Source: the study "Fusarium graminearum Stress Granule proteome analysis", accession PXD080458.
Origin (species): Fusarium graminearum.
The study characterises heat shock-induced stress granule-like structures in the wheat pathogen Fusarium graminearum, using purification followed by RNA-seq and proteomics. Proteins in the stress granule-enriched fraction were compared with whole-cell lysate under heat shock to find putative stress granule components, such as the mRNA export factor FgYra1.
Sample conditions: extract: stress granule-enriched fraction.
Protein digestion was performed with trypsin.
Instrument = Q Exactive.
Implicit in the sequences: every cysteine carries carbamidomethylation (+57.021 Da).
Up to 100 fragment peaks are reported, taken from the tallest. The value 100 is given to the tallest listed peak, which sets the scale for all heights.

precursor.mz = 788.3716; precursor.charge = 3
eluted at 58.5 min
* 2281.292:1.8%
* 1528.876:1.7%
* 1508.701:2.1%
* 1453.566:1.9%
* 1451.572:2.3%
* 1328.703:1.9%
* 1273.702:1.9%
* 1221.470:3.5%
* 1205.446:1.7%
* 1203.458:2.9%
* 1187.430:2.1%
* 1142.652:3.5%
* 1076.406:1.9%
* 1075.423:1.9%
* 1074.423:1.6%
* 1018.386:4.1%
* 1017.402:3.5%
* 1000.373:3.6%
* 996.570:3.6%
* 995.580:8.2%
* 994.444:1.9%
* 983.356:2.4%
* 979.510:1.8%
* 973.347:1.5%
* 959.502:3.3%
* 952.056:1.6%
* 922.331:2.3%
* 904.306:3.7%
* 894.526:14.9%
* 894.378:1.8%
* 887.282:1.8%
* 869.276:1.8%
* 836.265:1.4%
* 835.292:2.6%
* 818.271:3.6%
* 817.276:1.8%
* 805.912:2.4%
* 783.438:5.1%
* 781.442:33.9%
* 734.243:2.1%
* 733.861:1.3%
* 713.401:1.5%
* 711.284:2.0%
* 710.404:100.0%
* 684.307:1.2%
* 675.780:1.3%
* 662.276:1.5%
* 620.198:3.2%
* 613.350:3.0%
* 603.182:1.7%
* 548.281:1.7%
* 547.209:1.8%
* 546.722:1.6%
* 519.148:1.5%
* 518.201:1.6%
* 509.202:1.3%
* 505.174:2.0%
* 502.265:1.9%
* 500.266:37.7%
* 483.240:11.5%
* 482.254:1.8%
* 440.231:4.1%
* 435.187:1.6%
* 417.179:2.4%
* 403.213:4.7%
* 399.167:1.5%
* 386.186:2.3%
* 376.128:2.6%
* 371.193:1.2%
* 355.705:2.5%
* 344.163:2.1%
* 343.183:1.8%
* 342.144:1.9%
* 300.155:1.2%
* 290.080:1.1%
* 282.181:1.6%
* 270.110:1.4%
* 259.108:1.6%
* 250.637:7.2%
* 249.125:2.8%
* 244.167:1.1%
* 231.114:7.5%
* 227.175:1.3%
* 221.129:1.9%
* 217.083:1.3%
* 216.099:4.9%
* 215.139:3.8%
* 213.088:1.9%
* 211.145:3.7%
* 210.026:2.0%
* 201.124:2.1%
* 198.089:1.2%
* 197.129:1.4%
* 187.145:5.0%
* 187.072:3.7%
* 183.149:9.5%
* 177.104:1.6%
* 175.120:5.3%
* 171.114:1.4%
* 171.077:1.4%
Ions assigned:
- y6, 710.404
- y4, 500.266
- y7, 781.442
- y8, 894.526
- y4-NH3, 483.240
- internal-PI-CO, 183.149
- y9, 995.580
- internal-FT-H2O, 231.114
- y4++, 250.637
- y1, 175.120
- internal-TL-CO, 187.145
- b2, 216.099
- y3, 403.213
- b9-NH3, 1018.386
- internal-TL, 215.139
- b8-H2O, 904.306
- internal-GE, 187.072
- internal-PI, 211.145
- b7-NH3, 818.271
- y10, 1142.652
- b11, 1221.470
- b9-H2O, 1017.402
- b5, 620.198
- y5, 613.350
- b11-H2O, 1203.458
- internal-FT, 249.125
- b7, 835.292
- b3, 376.128
- y6++, 355.705
- b8, 922.331
- y3-NH3, 386.186
- b13-H2O, 1451.572
- internal-SL, 201.124
- b6, 734.243
- b4, 505.174
- internal-FT-CO, 221.129
- b10-H2O isotope, 1075.423
- y12, 1328.703
- b7-H2O, 817.276
- y4-H2O, 482.254
- b10-H2O, 1074.423
- internal-GEFT, 435.187
- internal-LAP, 282.181
- internal-LG, 171.114
- internal-TL-H2O, 197.129
- internal-LGE, 300.155
- b2-H2O, 198.089
- internal-CE, 290.080
Assignment: TNCEDNTSLGEFTLAPIPPMR [0.99]
Mods: only the fixed ones
Chemical formula: C100H159N27O35S2
Calculated mass: 2362.0933 Da
Error: -0.2 ppm
Backbone bonds with an ion: 17 of 20
Source protein: non-chaperonin molecular chaperone ATPase (FUG_LOCUS257980, A0A2H3GBU1)
Observed mass: 2362.093 Da
Order taken from the database: T1-N2, G10-E11, P19-M20